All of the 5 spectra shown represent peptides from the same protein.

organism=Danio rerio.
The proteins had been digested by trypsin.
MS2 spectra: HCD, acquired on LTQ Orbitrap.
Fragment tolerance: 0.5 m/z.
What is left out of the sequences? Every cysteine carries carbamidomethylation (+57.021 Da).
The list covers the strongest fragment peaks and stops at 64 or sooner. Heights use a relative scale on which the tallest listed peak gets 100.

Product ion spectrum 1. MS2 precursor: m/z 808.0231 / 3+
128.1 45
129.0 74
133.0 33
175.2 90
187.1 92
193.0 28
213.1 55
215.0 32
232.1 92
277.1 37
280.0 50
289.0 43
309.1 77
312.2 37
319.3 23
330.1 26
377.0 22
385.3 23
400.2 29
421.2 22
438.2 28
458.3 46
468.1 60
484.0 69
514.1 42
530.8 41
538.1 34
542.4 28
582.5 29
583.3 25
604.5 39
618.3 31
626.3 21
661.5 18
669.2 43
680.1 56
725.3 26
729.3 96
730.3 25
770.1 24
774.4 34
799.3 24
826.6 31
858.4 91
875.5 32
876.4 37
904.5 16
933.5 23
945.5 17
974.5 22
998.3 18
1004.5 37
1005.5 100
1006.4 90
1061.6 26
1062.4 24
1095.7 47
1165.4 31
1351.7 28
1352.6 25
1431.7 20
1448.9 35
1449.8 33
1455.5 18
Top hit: DVNECKEVPDACFEFNGVHR, probability 99%
Identified fragments:
128.1 45 ?
129.0 74 ?
133.0 33 ?
175.2 90 y1
187.1 92 a2
193.0 28 ?
213.1 55 ?
215.0 32 b2
232.1 92 ?
277.1 37 ?
280.0 50 ?
289.0 43 ?
309.1 77 ?
312.2 37 y2
319.3 23 ?
330.1 26 ?
377.0 22 ?
385.3 23 ?
400.2 29 ?
421.2 22 ?
438.2 28 b7++
458.3 46 b4
468.1 60 y4
484.0 69 ?
514.1 42 ?
530.8 41 ?
538.1 34 ?
542.4 28 ?
582.5 29 y5
583.3 25 ?
604.5 39 ?
618.3 31 b5
626.3 21 ?
661.5 18 ?
669.2 43 ?
680.1 56 ?
725.3 26 ?
729.3 96 y6
730.3 25 y6 iso1
770.1 24 y19+++
774.4 34 y13++
799.3 24 ?
826.6 31 ?
858.4 91 y7
875.5 32 b7
876.4 37 ?
904.5 16 ?
933.5 23 ?
945.5 17 ?
974.5 22 b8
998.3 18 ?
1004.5 37 ?
1005.5 100 y8
1006.4 90 ?
1061.6 26 ?
1062.4 24 ?
1095.7 47 ?
1165.4 31 y9
1351.7 28 y11
1352.6 25 y11 iso1
1431.7 20 y12-NH3
1448.9 35 y12
1449.8 33 y12 iso1
1455.5 18 ?

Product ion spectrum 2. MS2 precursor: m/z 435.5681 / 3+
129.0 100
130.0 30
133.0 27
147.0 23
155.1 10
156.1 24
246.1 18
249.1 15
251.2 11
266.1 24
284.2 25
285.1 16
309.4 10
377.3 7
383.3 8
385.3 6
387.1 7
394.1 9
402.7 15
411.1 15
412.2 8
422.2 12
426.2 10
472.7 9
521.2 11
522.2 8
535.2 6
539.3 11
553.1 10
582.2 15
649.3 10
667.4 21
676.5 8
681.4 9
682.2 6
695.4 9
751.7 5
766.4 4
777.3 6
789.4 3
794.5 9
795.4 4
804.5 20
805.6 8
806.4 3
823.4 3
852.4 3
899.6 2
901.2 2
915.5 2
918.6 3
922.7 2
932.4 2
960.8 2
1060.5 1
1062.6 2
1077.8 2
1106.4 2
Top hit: AGVCLHNGIVHK, probability 99%
Identified fragments:
129.0 100 b2
130.0 30 ?
133.0 27 ?
147.0 23 y1
155.1 10 ?
156.1 24 ?
246.1 18 ?
249.1 15 y4++
251.2 11 b5++
266.1 24 y2-H2O
284.2 25 y2
285.1 16 ?
309.4 10 ?
377.3 7 ?
383.3 8 y3
385.3 6 ?
387.1 7 ?
394.1 9 ?
402.7 15 y7++
411.1 15 ?
412.2 8 ?
422.2 12 ?
426.2 10 ?
472.7 9 ?
521.2 11 ?
522.2 8 ?
535.2 6 y5-H2O
539.3 11 y9++
553.1 10 ?
582.2 15 ?
649.3 10 ?
667.4 21 y6
676.5 8 ?
681.4 9 ?
682.2 6 ?
695.4 9 ?
751.7 5 ?
766.4 4 ?
777.3 6 ?
789.4 3 ?
794.5 9 ?
795.4 4 ?
804.5 20 y7
805.6 8 y7 iso1
806.4 3 ?
823.4 3 ?
852.4 3 ?
899.6 2 ?
901.2 2 ?
915.5 2 ?
918.6 3 ?
922.7 2 ?
932.4 2 ?
960.8 2 ?
1060.5 1 ?
1062.6 2 ?
1077.8 2 ?
1106.4 2 ?

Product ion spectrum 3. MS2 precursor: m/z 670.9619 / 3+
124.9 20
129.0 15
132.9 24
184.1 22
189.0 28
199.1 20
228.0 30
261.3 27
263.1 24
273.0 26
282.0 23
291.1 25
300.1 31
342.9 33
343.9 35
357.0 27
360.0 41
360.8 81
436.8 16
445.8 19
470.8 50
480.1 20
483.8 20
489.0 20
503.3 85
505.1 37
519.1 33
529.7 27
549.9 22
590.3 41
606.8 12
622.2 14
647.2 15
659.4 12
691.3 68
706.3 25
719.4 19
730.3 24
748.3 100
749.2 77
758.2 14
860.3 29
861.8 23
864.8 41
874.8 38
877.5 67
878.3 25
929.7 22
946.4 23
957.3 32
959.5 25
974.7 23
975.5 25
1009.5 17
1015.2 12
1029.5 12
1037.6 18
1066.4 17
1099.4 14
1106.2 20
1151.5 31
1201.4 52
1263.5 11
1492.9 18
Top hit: SCDRINNNCEGTSVQTR, probability 99%
Identified fragments:
124.9 20 ?
129.0 15 ?
132.9 24 ?
184.1 22 ?
189.0 28 ?
199.1 20 ?
228.0 30 ?
261.3 27 ?
263.1 24 ?
273.0 26 ?
282.0 23 ?
291.1 25 ?
300.1 31 ?
342.9 33 ?
343.9 35 ?
357.0 27 ?
360.0 41 ?
360.8 81 ?
436.8 16 ?
445.8 19 ?
470.8 50 ?
480.1 20 ?
483.8 20 ?
489.0 20 ?
503.3 85 y4
505.1 37 ?
519.1 33 b4
529.7 27 ?
549.9 22 ?
590.3 41 y5
606.8 12 ?
622.2 14 ?
647.2 15 ?
659.4 12 ?
691.3 68 y6
706.3 25 ?
719.4 19 ?
730.3 24 y7-H2O
748.3 100 y7
749.2 77 ?
758.2 14 ?
860.3 29 b7
861.8 23 ?
864.8 41 ?
874.8 38 ?
877.5 67 y8
878.3 25 y8 iso1
929.7 22 ?
946.4 23 ?
957.3 32 ?
959.5 25 ?
974.7 23 ?
975.5 25 ?
1009.5 17 ?
1015.2 12 ?
1029.5 12 ?
1037.6 18 y9
1066.4 17 ?
1099.4 14 ?
1106.2 20 ?
1151.5 31 y10
1201.4 52 ?
1263.5 11 b10
1492.9 18 ?

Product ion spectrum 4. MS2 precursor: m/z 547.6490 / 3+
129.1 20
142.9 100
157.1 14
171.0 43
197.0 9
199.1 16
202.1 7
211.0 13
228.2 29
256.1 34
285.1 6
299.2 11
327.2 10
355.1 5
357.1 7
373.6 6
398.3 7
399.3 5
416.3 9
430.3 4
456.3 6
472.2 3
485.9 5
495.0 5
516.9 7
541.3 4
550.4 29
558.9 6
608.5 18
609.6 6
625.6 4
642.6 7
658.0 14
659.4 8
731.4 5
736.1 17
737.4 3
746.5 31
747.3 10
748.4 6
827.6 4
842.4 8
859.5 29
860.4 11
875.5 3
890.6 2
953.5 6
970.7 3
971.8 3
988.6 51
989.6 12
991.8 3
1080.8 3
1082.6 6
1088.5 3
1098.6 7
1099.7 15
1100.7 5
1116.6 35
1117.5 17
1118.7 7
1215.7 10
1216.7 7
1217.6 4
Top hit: GLGVVVQELSNELRK, probability 99%
Identified fragments:
129.1 20 y1-H2O
142.9 100 ?
157.1 14 ?
171.0 43 b2
197.0 9 ?
199.1 16 ?
202.1 7 ?
211.0 13 ?
228.2 29 b3
256.1 34 ?
285.1 6 ?
299.2 11 ?
327.2 10 b4 or b7++
355.1 5 ?
357.1 7 ?
373.6 6 ?
398.3 7 ?
399.3 5 ?
416.3 9 y3
430.3 4 y7++
456.3 6 ?
472.2 3 ?
485.9 5 ?
495.0 5 y8++
516.9 7 ?
541.3 4 ?
550.4 29 ?
558.9 6 y9++
608.5 18 y10++
609.6 6 ?
625.6 4 ?
642.6 7 ?
658.0 14 y11++
659.4 8 y5
731.4 5 ?
736.1 17 y13++
737.4 3 ?
746.5 31 y6
747.3 10 y6 iso1
748.4 6 ?
827.6 4 ?
842.4 8 ?
859.5 29 y7
860.4 11 y7 iso1
875.5 3 ?
890.6 2 ?
953.5 6 ?
970.7 3 ?
971.8 3 ?
988.6 51 y8
989.6 12 y8 iso1
991.8 3 ?
1080.8 3 ?
1082.6 6 ?
1088.5 3 ?
1098.6 7 y9-H2O
1099.7 15 ?
1100.7 5 ?
1116.6 35 y9
1117.5 17 y9 iso1
1118.7 7 ?
1215.7 10 y10
1216.7 7 y10 iso1
1217.6 4 ?

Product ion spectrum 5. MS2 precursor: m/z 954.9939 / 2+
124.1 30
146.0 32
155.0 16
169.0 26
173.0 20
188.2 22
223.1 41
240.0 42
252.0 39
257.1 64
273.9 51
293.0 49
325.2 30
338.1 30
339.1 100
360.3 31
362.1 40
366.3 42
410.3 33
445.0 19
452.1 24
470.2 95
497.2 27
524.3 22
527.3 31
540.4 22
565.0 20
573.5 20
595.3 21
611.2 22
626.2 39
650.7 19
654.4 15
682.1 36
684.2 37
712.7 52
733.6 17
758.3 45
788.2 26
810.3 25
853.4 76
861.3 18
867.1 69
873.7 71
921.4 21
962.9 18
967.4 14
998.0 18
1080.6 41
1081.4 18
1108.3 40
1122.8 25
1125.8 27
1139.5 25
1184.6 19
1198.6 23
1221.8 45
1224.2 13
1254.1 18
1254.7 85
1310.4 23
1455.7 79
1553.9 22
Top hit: QQVVSIEEADLAVGHWK, probability 99%
Identified fragments:
124.1 30 ?
146.0 32 ?
155.0 16 ?
169.0 26 ?
173.0 20 ?
188.2 22 ?
223.1 41 ?
240.0 42 b2-NH3
252.0 39 ?
257.1 64 b2
273.9 51 ?
293.0 49 ?
325.2 30 ?
338.1 30 b3-H2O
339.1 100 b3-NH3
360.3 31 ?
362.1 40 ?
366.3 42 ?
410.3 33 ?
445.0 19 ?
452.1 24 y3-H2O
470.2 95 y3
497.2 27 ?
524.3 22 b5-H2O
527.3 31 y4
540.4 22 ?
565.0 20 ?
573.5 20 ?
595.3 21 ?
611.2 22 ?
626.2 39 y5
650.7 19 ?
654.4 15 ?
682.1 36 ?
684.2 37 ?
712.7 52 ?
733.6 17 ?
758.3 45 ?
788.2 26 ?
810.3 25 y7
853.4 76 ?
861.3 18 ?
867.1 69 ?
873.7 71 ?
921.4 21 ?
962.9 18 ?
967.4 14 b9-NH3
998.0 18 ?
1080.6 41 ?
1081.4 18 ?
1108.3 40 ?
1122.8 25 ?
1125.8 27 y10
1139.5 25 ?
1184.6 19 a11
1198.6 23 ?
1221.8 45 ?
1224.2 13 ?
1254.1 18 ?
1254.7 85 y11
1310.4 23 ?
1455.7 79 ?
1553.9 22 y14

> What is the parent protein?
Thrombospondin-1 (thbs1b, F1QL35).

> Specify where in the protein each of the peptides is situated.
QQVVSIEEADLAVGHWK (137-153), GLGVVVQELSNELRK (285-299), AGVCLHNGIVHK (315-326), SCDRINNNCEGTSVQTR (406-422), DVNECKEVPDACFEFNGVHR (589-608).

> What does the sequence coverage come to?
Sequence coverage: 81/1171 residues, 7%.